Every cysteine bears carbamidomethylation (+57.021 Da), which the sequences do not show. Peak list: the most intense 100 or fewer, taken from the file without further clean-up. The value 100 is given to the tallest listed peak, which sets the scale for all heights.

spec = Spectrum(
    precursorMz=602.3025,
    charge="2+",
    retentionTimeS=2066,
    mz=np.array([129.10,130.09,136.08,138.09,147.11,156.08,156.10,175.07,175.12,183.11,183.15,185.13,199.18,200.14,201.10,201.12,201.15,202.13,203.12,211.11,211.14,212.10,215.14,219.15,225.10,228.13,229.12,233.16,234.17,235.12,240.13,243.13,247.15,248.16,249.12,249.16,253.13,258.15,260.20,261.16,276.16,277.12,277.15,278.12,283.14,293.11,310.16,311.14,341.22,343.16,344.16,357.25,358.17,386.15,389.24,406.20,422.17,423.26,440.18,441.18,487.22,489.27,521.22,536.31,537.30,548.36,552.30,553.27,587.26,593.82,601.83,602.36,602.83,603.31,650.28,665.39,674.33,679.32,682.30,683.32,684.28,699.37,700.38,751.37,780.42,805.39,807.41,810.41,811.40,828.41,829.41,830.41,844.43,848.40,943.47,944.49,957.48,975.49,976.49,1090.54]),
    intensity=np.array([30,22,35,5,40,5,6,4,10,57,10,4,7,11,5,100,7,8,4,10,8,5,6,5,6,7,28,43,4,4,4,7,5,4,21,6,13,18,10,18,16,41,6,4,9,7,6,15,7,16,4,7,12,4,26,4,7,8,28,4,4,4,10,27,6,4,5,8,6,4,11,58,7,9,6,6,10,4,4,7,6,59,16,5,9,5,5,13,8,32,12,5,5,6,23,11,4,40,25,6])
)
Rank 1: EVFEYFLEK, high
Molecular formula: C59H82N10O17; Theoretical neutral mass: 1202.5859 Da; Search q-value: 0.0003
Peak assignments:
- y1-H2O+, 129.10
- y1-NH3+, 130.09
- Imm-Y, 136.08
- y1+, 147.11
- a2+, 201.12
- a2+ isotope, 202.13
- b2-H2O+, 211.11
- int LE-CO, 215.14
- int VF-CO, 219.15
- b2+, 229.12
- int FL-CO, 233.16
- int FL-CO isotope, 234.17
- int LE, 243.13
- int VF, 247.15
- int FE-CO, 249.12
- y2-H2O+, 258.15
- int FL, 261.16
- y2+, 276.16
- int FE, 277.12
- int YF-CO, 283.14
- int EY, 293.11
- int YF, 311.14
- b3-H2O+, 358.17
- y3+, 389.24
- y6-NH3++, 406.20
- int FEY-H2O, 422.17
- int FEY, 440.18
- int FEY isotope, 441.18
- b4-H2O+, 487.22
- y4+, 536.31
- int EYFL, 553.27
- b5-H2O+, 650.28
- y5+, 699.37
- y5+ isotope, 700.38
- y6-H2O+, 810.41
- y6-NH3+, 811.40
- y6+, 828.41
- y6+ isotope, 829.41
- y7-H2O+, 957.48
- y7+, 975.49
- y7+ isotope, 976.49

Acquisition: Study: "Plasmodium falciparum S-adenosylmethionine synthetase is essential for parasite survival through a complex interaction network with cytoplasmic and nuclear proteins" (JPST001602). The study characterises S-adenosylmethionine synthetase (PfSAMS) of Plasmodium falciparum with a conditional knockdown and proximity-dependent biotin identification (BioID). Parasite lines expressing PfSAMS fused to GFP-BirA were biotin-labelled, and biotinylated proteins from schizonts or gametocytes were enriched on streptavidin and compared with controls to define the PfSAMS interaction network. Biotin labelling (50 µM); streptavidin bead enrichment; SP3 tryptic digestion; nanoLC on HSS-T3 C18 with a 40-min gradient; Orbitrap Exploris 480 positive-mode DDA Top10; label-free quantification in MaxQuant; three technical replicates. The sample: organism: Plasmodium falciparum; strain: NF54; extract: streptavidin pull-down of biotinylated proteins; method: nanoLC-MS/MS Orbitrap Exploris 480 DDA positive mode. The digesting enzyme was trypsin. How were the ions fragmented? By HCD.